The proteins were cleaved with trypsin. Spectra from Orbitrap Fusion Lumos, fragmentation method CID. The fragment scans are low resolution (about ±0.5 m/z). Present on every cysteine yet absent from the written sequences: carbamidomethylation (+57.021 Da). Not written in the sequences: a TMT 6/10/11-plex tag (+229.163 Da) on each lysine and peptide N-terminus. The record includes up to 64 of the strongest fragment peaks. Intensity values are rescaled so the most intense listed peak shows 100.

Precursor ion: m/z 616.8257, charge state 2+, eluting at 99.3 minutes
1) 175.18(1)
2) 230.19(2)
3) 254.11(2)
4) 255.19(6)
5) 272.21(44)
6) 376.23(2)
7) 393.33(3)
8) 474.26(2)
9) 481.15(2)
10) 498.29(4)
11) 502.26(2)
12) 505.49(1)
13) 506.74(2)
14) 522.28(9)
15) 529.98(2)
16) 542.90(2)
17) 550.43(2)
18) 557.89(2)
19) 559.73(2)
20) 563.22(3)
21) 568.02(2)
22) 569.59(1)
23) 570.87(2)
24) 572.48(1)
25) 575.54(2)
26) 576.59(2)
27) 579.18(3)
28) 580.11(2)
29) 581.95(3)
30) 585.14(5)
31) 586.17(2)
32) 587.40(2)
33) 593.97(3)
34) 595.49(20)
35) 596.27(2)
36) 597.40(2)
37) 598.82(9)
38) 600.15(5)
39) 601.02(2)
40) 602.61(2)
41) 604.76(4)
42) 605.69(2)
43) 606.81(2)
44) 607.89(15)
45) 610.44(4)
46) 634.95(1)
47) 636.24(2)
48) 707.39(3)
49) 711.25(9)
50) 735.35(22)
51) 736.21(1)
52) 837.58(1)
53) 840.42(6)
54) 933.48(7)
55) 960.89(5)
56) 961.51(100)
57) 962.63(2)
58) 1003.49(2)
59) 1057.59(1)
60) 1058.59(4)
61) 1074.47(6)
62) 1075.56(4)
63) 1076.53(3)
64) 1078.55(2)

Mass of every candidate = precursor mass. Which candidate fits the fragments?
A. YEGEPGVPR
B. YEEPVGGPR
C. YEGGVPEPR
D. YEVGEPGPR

YEGGVPEPR, option C. Matched b and y ion counts: 9 for A, 9 for B, 13 for C and 8 for D.

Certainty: high, 99%
Labelled peaks:
- b7, 961.51
- y2, 272.21
- b5, 735.35
- precursor-18(2+), 607.89
- b2, 522.28
- y7, 711.25
- a7, 933.48
- y2-17, 255.19
- y8, 840.42
- b8, 1058.59
- y4, 498.29
- a5, 707.39
- b1, 393.33
- b7 isotope, 962.63
- y5, 597.40
- y1, 175.18
- b5 isotope, 736.21